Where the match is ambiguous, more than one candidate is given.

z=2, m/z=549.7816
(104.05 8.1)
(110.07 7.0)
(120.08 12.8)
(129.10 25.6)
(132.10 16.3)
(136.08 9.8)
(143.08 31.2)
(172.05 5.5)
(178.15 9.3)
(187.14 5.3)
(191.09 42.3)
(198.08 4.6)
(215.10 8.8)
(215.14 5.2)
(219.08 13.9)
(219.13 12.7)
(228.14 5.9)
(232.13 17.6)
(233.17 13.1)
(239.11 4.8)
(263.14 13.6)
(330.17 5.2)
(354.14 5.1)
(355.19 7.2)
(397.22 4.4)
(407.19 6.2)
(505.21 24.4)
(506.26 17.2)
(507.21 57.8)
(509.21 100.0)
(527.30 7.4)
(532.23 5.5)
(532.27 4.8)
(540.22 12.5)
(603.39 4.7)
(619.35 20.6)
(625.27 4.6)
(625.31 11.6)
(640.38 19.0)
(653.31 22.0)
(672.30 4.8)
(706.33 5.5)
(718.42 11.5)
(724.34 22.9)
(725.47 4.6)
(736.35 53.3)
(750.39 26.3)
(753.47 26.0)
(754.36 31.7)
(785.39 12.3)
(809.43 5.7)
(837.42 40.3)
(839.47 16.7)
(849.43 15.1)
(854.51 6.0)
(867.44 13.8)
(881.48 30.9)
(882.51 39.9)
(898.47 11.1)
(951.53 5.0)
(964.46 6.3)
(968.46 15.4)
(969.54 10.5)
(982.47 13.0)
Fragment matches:
  232.13 y2 +NV
  239.11 b2 +HT
  354.14 b3 +D
  540.22 b4 +W
  653.31 b5 +L
  754.36 b6 +T
  867.44 b7 +L
  215.10 y2-NH3
  736.35 b6-H2O
  849.43 b7-H2O
  964.46 b8-NH3
  625.31 a5
  110.07 immonium H
Candidate: HTDWLTLNV
How sure: 0.99
PTMs: none
Theoretical neutral mass: 1097.5506 Da
Bonds covered: 6 of 8
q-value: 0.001
Observed mass: 1097.549 Da
Order taken from the database: H1-T2, N8-V9

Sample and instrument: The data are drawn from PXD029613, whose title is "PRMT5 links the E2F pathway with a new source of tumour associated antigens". The sample originates from Homo sapiens. Sample conditions: strain: HCT116; material: colon cancer cells. Digestion protocol: none (no protease). Source instrument: Orbitrap Fusion Lumos.